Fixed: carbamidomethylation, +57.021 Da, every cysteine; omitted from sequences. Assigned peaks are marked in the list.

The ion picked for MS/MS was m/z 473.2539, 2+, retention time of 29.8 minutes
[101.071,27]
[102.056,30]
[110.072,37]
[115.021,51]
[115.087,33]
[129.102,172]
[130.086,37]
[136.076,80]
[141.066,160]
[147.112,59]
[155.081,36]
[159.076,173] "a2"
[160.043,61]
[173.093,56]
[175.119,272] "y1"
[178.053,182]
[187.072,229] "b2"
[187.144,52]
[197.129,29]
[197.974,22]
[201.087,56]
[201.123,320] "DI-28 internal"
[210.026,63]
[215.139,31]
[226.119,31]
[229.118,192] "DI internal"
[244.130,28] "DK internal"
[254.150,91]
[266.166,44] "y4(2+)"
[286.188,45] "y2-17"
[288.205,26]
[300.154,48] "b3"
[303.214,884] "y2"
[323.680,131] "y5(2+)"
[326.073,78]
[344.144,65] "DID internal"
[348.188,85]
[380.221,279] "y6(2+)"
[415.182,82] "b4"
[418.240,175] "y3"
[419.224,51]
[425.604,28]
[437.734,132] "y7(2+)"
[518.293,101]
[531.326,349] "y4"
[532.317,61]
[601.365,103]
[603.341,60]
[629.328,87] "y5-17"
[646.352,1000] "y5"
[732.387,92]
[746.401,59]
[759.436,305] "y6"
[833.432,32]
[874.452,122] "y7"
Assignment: ADIDLDKR - 99%
Elemental formula: C39H68N12O15
Calculated monoisotopic mass: 944.4927 Da
Error: +0.6 ppm
Explained intensity: 70%
Neutral mass: 944.493 Da
Residues the ladder does not order: none
Probably mixed in: LTEAIANSK, 2+, precursor 473.76. Ions: 147.112 = y1, 215.139 = b2, 348.188 = y3, 419.224 = y4, 603.341 = y6, 732.387 = y7, 833.432 = y8

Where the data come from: The protease used was trypsin. Mass spectrometer: Q Exactive. Fragmentation method: HCD.